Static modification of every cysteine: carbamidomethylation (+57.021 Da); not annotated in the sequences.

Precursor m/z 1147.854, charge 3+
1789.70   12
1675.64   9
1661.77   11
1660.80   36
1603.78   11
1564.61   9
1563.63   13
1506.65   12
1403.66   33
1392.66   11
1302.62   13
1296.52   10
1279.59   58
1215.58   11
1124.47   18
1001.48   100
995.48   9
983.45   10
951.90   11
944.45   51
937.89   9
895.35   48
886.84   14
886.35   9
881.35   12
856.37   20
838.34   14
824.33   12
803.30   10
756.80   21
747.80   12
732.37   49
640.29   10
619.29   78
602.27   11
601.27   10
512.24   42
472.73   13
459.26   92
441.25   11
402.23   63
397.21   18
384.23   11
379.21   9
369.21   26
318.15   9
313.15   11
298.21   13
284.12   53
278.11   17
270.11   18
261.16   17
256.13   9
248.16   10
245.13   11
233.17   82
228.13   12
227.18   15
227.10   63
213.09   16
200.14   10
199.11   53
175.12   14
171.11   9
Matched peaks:
248.16 y2+
402.23 y4+
459.26 y5+
619.29 y6+
732.37 y7+
944.45 y9+
472.73 y9++
1279.59 y12+
1392.66 y13+
261.16 b2+
384.23 y4-H2O+
441.25 y5-H2O+
601.27 y6-H2O+
602.27 y6-NH3+
233.17 a2+
171.11 GL internal
199.11 PE-CO internal
200.14 NI-CO internal
213.09 PD internal
227.10 PE internal
228.13 NI internal
245.13 FP internal
256.13 PGT internal
270.11 GPD internal
278.11 YN internal
284.12 PEG internal
313.15 GPGT internal
512.24 PEGLD internal
Peptide matches:
#1 LFPEGLDQTDMHGDSEYNIMFGPDICGPGTK - highly likely, 90%
Modified residues: only the fixed ones; Chemical formula: C149H221N37O51S3; Backbone bonds with an ion: 9 of 30; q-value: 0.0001; Protein match: Calreticulin (CALR, A0ABI8ARZ6); Species: Felis catus; Precursor neutral mass: 3440.540 Da; Residues the ladder does not order: L1-F2, P3-N18, M20-G22, P23-D24, P28-G29, T30-K31

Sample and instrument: The sample is from Felis catus. Recorded for this sample: material: brain tissue; health: healthy. Proteins were cut into peptides with trypsin. Mass spectrometer: Q Exactive HF. Fragmentation method: HCD.